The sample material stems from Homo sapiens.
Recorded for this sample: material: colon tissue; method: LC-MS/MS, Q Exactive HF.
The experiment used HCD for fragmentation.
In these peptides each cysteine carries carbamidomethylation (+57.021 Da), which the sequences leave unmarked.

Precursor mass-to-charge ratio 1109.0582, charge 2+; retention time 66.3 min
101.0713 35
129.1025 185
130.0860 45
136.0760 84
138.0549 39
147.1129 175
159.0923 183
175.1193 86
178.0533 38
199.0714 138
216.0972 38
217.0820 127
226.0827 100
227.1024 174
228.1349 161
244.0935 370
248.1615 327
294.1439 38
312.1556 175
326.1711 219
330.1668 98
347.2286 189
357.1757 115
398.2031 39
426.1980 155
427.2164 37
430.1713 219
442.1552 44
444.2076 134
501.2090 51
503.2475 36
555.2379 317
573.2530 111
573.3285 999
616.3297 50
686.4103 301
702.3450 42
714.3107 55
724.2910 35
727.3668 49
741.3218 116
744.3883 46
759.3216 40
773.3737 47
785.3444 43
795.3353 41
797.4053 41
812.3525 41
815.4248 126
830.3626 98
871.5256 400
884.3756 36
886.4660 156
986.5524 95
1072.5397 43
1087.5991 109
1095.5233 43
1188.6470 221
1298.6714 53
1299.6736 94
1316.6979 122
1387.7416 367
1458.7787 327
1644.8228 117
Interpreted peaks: 147.11 [y1], 248.16 [y2], 347.23 [y3], 573.33 [y5], 686.41 [y6], 871.53 [y8], 986.55 [y9], 1087.60 [y10], 1188.65 [y11], 1316.70 [y12], 1387.74 [y13], 1458.78 [y14], 217.08 [b2], 330.17 [b3], 444.21 [b4], 573.25 [b5], 830.36 [b7], 129.10 [y1-H2O], 130.09 [y1-NH3], 1299.67 [y12-NH3], 199.07 [b2-H2O], 312.16 [b3-H2O], 426.20 [b4-H2O], 555.24 [b5-H2O], 741.32 [b6-H2O], 812.35 [b7-H2O], 884.38 [b8-NH3], 216.10 [int. NE-CO], 226.08 [int. NE-H2O], 227.10 [int. PE], 228.13 [int. IN], 244.09 [int. NE], 326.17 [int. PEV], 357.18 [int. INE], 427.22 [int. PEVT], 430.17 [int. NEW], 501.21 [int. NEWA], 101.07 [Imm-Q], 159.09 [Imm-W]
Suggested sequence: Q[Deamidated]SINEWAAQTTDGKLPEVTK, 99%
Modifications: deamidation on Q1
Monoisotopic mass: 2216.0961 Da
Error: +2.6 ppm
Protein match: Serpin H1 (SERPINH1, P50454)
Position in protein: 171-190
Organism: Homo sapiens
Neutral mass: 2216.102 Da